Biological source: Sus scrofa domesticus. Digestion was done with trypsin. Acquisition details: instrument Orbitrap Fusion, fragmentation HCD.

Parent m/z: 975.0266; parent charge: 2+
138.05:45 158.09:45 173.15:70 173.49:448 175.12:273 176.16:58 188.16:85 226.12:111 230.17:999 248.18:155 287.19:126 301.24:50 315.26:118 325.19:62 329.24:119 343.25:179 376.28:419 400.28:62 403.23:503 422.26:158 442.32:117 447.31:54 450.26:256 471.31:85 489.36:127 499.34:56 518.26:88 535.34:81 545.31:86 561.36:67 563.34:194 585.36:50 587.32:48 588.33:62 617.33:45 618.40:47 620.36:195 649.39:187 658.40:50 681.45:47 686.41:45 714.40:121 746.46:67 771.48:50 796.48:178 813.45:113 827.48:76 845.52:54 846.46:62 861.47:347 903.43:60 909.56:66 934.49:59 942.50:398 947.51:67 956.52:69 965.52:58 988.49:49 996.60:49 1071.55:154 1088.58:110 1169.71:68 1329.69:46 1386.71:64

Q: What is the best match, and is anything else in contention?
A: [+229.1629]-GYLGPEQ[+0.9840]LPDC[+57.0215]LK[+229.1629] (95%)

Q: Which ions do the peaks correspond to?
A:
intact tag 230.17
b1 287.19
y1 376.28
a2 422.26
b2 450.26
y2 489.36
a3 535.34
b3 563.34
b4 620.36
y3 649.39
b6 846.46
y5 861.47
b8-NH3 1071.55
b8 1088.58
y9 1329.69
y10 1386.71